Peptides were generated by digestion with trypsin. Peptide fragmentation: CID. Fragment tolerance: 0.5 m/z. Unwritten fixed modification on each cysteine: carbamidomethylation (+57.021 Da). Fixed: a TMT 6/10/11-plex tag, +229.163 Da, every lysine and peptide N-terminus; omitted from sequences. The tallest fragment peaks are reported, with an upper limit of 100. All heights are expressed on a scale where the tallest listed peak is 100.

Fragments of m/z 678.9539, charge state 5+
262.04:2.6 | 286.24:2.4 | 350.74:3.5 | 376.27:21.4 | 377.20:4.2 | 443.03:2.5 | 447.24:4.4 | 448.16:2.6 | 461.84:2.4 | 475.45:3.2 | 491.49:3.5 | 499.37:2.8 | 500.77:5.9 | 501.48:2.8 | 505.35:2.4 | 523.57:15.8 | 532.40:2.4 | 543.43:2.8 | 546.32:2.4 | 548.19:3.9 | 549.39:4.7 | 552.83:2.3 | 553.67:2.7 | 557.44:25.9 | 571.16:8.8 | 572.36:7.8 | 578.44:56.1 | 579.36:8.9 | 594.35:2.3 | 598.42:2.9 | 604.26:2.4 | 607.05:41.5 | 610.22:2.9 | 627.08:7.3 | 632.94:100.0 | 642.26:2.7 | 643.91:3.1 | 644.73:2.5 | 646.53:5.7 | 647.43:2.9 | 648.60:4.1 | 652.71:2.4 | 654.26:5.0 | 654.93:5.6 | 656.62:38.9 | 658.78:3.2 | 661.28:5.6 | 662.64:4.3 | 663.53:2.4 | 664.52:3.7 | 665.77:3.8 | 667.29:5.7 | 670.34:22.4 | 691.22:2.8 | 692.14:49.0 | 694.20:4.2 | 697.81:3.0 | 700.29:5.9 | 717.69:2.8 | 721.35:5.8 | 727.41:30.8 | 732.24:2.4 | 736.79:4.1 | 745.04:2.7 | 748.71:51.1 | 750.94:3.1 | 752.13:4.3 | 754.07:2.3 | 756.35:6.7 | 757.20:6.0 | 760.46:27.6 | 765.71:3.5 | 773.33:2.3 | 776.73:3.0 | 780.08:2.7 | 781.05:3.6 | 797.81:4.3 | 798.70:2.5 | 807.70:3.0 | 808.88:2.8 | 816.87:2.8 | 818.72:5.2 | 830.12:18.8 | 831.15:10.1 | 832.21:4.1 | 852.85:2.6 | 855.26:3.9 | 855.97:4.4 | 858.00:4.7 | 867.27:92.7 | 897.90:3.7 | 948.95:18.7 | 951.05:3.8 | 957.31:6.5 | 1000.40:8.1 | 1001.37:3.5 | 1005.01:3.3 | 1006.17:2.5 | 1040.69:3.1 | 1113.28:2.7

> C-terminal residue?
Lysine, symbol K.

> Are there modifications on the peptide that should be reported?
No.

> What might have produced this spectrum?
- DPEEQGDIVVALYPYDGIHPDDLSFK (0.90)

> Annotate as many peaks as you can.
632.94 -> y(14)^3+, 867.27 -> y(13)^2+, 578.44 -> y(13)^3+, 607.05 -> b(9)^2+, 727.41 -> y(17)^3+, 760.46 -> y(18)^3+, 557.44 -> b(8)^2+, 670.34 -> y(15)^3+ or y(10)-H2O^2+, 376.27 -> y(1), 830.12 -> b(13)^2+, 948.95 -> y(14)^2+, 523.57 -> y(2), 571.16 -> b(3), 1000.40 -> b(7), 700.29 -> b(4), 377.20 -> y(1) iso1, 1001.37 -> b(7) iso1

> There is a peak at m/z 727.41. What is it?
That's y(17)^3+ at m/z 727.41, in other words the last 17 residues (VALYPYDGIHPDDLSFK), charge 3+.

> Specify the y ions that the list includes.
y1, y2, y13, y14, y17 and y18.

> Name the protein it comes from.
Tyrosine-protein kinase Lyn (LYN, P07948), residues 60 to 85.

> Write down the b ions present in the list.
b3, b4, b7, b8, b9 and b13.